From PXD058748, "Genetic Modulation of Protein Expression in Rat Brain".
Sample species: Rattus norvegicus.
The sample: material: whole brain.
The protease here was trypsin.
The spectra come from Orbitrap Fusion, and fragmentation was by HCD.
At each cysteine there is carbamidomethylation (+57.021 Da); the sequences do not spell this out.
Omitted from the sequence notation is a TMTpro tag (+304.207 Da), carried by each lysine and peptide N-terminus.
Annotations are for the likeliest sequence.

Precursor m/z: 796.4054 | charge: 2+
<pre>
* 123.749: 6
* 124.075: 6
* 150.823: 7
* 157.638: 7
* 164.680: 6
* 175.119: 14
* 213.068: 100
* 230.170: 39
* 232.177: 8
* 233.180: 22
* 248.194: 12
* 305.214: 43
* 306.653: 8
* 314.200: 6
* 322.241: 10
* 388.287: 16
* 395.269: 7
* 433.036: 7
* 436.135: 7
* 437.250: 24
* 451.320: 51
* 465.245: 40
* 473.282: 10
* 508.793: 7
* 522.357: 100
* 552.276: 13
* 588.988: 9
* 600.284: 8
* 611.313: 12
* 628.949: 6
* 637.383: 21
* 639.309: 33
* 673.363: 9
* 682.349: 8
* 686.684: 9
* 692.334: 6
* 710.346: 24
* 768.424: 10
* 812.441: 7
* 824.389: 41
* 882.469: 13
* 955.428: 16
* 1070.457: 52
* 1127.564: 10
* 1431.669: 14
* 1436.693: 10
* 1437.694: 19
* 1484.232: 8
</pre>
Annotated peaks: 451.32 y1 +K, 522.36 y2 +A, 637.38 y3 +D, 768.42 y4 +M, 882.47 y5 +N, 1127.56 y8 +SSA, 465.25 b1 +C, 552.28 b2 +S, 639.31 b3 +S, 710.35 b4 +A, 824.39 b5 +N, 955.43 b6 +M, 1070.46 b7 +D, 692.33 b4-H2O, 437.25 a1, 611.31 a3, 682.35 a4, 305.21 intact tag
Peptide: CSSANMDAK
Probability correct: 99%
Runners-up: none found
Mods: only the fixed ones | Chemical formula: C52[13C]14H112N14[15N]4O22S2 | Theoretical neutral mass: 1590.7991 Da | Bond coverage: 8 of 8 | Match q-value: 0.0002